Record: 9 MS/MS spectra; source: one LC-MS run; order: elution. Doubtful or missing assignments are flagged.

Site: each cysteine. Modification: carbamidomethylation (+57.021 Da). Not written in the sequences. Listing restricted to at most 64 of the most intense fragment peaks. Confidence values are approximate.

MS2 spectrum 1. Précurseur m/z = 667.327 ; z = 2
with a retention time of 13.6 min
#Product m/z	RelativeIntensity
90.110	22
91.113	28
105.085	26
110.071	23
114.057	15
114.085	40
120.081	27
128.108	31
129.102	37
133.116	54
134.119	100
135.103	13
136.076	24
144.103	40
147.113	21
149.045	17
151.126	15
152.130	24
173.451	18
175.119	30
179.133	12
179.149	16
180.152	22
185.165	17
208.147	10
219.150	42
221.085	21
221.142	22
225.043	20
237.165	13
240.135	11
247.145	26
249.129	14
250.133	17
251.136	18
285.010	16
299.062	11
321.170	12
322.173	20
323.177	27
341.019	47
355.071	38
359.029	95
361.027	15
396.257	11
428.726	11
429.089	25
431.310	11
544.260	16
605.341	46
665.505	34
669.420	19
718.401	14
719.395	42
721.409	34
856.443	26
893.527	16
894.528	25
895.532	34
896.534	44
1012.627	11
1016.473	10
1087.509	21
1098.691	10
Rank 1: FVACHNPAYVR - 90%
Interpreted peaks:
- imm(H), 110.071
- imm(F), 120.081
- imm(Y), 136.076
- y1, 175.119
- a2, 219.150
- b2, 247.145
- y7(2+), 428.726
- y9(2+), 544.260
- y5, 605.341
- y7, 856.443
- y8, 1016.473
- y9, 1087.509

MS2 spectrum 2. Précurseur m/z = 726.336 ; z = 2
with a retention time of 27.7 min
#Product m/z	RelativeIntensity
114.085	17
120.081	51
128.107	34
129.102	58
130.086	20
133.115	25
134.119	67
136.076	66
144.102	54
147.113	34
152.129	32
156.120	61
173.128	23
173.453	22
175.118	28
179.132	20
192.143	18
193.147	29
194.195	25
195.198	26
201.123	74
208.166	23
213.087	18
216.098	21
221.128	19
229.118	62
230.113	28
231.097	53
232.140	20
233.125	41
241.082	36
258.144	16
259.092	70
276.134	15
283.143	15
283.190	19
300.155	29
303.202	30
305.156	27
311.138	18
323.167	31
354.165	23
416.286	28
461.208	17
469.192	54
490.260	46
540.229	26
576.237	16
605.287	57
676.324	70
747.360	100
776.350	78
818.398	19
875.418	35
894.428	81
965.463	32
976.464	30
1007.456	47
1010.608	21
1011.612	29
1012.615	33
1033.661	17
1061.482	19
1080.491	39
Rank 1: EELDAFAAN(deam)SQQK - 95%
Interpreted peaks:
- imm(F), 120.081
- y1-H2O, 129.102
- y1-NH3, 130.086
- y1, 147.113
- a2, 231.097
- b2-H2O, 241.082
- y2-NH3, 258.144
- b2, 259.092
- int LDA, 300.155
- b3-H2O, 354.165
- b4-H2O, 469.192
- y4, 490.260
- b5-H2O, 540.229
- y5, 605.287
- y6, 676.324
- y7, 747.360
- b7, 776.350
- y8, 894.428
- y9, 965.463
- y10, 1080.491

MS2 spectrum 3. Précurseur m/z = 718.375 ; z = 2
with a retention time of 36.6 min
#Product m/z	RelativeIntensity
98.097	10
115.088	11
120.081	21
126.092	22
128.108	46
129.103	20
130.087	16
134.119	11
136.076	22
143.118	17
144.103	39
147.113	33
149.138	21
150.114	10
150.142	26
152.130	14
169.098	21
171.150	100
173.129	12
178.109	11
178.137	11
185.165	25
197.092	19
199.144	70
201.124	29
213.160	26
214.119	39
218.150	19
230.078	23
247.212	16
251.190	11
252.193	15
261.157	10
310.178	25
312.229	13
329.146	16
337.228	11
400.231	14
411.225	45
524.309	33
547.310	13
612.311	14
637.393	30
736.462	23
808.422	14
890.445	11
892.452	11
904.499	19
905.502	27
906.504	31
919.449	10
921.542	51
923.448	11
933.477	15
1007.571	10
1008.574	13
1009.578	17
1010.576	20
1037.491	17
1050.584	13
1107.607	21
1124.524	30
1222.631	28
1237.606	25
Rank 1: none found

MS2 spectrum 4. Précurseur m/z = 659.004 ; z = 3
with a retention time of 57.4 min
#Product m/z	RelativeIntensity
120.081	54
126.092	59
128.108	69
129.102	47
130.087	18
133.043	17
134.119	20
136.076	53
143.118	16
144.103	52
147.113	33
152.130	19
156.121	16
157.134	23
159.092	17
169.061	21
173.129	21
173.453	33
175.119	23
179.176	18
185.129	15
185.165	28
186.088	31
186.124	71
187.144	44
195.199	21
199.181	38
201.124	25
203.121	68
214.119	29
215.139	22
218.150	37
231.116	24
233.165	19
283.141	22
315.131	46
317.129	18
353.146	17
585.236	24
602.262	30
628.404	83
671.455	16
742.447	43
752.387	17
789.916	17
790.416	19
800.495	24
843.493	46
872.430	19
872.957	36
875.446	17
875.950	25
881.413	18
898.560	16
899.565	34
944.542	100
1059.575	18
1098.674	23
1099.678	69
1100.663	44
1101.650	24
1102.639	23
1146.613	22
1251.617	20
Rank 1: unknown

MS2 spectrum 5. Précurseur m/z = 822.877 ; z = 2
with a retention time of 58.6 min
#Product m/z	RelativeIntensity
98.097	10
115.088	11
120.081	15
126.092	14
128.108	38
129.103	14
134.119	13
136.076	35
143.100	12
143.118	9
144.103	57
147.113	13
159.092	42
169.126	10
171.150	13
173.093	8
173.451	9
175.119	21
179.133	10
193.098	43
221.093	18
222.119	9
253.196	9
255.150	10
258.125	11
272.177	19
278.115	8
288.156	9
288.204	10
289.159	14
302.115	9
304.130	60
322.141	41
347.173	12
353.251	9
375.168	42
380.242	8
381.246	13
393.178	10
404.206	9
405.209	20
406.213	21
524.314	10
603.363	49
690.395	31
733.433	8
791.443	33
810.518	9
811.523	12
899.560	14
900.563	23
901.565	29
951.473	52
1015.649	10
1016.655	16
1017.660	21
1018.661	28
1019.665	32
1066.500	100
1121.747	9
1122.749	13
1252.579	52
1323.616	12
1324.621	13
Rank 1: GYTAWDCTSPAFVR(me) - 35%; or other - 65%
Interpreted peaks:
- imm(F), 120.081
- imm(Y), 136.076
- imm(W), 159.092
- int TA, 173.093
- a2, 193.098
- b2, 221.093
- int AW, 258.125
- y2, 288.204
- int WD, 302.115
- b3-H2O, 304.130
- b3, 322.141
- b4-H2O, 375.168
- b4, 393.178
- y5, 603.363
- y6, 690.395
- y7, 791.443
- y8, 951.473
- y9, 1066.500
- y10, 1252.579
- y11, 1323.616
- y11 M+1, 1324.621

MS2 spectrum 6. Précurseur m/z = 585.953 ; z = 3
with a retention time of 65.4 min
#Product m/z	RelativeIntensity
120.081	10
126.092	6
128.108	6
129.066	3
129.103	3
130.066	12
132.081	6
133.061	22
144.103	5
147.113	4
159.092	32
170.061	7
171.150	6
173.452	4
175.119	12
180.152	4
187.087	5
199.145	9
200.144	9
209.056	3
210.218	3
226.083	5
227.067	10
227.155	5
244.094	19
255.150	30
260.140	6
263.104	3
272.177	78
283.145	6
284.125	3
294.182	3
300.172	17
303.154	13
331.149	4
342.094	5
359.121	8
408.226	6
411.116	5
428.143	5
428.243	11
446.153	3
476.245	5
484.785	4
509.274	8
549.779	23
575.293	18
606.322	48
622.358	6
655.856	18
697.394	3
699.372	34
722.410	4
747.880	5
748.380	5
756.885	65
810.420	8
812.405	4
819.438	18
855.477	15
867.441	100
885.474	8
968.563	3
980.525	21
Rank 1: none found

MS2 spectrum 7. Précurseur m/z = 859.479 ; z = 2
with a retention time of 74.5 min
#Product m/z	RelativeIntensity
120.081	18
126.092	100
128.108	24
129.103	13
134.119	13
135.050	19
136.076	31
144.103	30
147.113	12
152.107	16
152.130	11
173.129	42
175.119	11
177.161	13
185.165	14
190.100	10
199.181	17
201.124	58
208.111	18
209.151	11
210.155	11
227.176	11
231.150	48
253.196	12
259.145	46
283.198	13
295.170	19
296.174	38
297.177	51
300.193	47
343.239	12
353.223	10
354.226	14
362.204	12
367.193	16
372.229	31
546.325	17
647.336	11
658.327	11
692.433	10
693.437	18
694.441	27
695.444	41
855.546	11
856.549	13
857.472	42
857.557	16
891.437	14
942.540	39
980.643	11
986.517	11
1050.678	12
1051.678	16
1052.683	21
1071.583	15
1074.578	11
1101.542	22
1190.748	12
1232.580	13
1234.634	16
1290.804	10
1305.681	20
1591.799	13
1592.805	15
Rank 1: SIVIAYEPIWAIGTGK - 99%
Interpreted peaks:
- y1-H2O, 129.103
- imm(Y), 136.076
- y1, 147.113
- a2, 173.129
- b2, 201.124
- b3, 300.193
- y4, 362.204
- y6, 546.325
- y9, 942.540
- y10, 1071.583
- y11, 1234.634
- y12, 1305.681

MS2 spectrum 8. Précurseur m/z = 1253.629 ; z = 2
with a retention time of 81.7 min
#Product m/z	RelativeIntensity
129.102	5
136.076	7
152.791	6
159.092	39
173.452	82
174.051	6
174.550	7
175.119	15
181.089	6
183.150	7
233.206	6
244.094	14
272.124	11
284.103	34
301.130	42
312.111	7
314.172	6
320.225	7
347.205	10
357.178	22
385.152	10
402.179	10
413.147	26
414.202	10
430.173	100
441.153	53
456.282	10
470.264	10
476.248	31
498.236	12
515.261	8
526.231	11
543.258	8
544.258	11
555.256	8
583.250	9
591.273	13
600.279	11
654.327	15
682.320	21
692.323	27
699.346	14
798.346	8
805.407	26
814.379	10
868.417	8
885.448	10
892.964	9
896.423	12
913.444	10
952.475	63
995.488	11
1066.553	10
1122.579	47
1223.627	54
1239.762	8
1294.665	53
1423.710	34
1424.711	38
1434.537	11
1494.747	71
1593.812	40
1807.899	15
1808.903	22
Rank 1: not identified

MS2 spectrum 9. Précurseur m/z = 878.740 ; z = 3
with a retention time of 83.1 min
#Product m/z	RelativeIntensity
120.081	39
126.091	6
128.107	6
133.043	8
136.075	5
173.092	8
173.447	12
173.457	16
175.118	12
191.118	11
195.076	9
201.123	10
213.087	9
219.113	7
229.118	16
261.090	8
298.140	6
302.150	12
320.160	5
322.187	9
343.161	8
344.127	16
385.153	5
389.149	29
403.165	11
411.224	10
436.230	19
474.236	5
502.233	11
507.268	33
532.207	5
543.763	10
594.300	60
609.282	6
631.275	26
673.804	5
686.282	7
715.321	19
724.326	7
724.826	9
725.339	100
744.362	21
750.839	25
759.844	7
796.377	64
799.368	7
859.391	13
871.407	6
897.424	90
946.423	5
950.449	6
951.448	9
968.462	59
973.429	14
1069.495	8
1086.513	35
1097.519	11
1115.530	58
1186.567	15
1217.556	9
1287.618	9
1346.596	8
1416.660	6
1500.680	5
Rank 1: VECLELDNLMETAFATAMSANFR via the M+1 peak - 99%
Interpreted peaks:
- imm(F), 120.081
- imm(C(cam)), 133.043
- int TA, 173.092
- y1, 175.118
- int AF-CO, 191.118
- a2, 201.123
- int AF, 219.113
- b2, 229.118
- int ME, 261.090
- int TAF-H2O, 302.150
- int TAF, 320.160
- y2, 322.187
- int LDN, 343.161
- int ECL-H2O, 385.153
- b3, 389.149
- int ECL, 403.165
- y3, 436.230
- a4, 474.236
- b4, 502.233
- y4, 507.268
- int ECLE, 532.207
- y5, 594.300
- b5, 631.275
- y6, 725.339
- b6, 744.362
- y7, 796.377
- b7, 859.391
- y8, 897.424
- y9-H2O, 950.449
- y9-H2O M+1, 951.448
- y9, 968.462
- b8, 973.429
- b9-NH3, 1069.495
- b9, 1086.513
- y10-H2O, 1097.519
- y10, 1115.530
- y11, 1186.567
- b10, 1217.556
- y12, 1287.618
- b11, 1346.596
- y13, 1416.660
- b13-H2O, 1500.680

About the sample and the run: Sample details: organism: mouse cecal microbiota; treatment: 100% U-13C glucose labelling; medium: deoxygenated M9 medium with 0.3 g/L sodium thioglycolate; setting: anaerobic incubation. Protein digestion was performed with trypsin. The peptide ions were fragmented by HCD; the mass spectrometer was Orbitrap Fusion Lumos.